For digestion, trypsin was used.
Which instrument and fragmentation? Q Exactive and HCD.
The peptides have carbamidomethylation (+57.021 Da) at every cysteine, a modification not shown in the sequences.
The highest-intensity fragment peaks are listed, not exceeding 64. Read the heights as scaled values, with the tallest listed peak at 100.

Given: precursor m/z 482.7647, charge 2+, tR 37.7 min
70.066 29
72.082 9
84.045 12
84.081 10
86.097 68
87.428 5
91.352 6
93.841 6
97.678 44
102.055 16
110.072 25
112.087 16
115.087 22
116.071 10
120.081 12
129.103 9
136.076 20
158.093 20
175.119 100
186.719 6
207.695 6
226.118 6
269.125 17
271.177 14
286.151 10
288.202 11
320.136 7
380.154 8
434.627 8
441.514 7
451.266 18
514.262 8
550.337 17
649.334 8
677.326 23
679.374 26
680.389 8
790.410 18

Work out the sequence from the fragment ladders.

Converting the precursor at m/z 482.7647 (2+) to neutral mass gives 963.515 Da.

Stepping through the y ions from the C-terminus, beginning from water plus a proton (19.018):
y1 175.119: +156.101 = R
y2 288.202: +113.083 = L/I
y3 451.266: +163.064 = Y
y4 550.337: +99.071 = V
y5 679.374: +129.037 = E
Whole peptide (MH+) minus the last y ion: 285.15 = a gap (could be E + R, or V + W, in either order)

b series, reading in from the N-terminus, initial value a proton (1.007):
b2 286.151: +285.144 = a gap (could be E + R, or V + W, in either order)
b4 514.262: +228.111 = a gap (could be D + L/I, or E + V, or M + P, in either order)
b5 677.326: +163.064 = Y
b6 790.410: +113.084 = L/I
Step from the final b ion to the whole peptide (MH+ - H2O): 156.10 = R

That gives <285.144>EVYLR; these steps do not settle the rest. Each L may be isoleucine.

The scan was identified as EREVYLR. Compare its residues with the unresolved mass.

ER accounts for the 285.144 gap (calc. 285.144).
Peptide mass: 963.514 Da (calculated).

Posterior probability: 99%
Identified fragments:
72.082: imm(V)
84.045: imm(E-H2O)
86.097: imm(L/I)
102.055: a1
112.087: imm(R-NH3)
136.076: imm(Y)
158.093: y1-NH3
175.119: y1
269.125: b2-NH3
271.177: y2-NH3
286.151: b2
288.202: y2
451.266: y3
514.262: b4
550.337: y4
649.334: a5
677.326: b5
679.374: y5
790.410: b6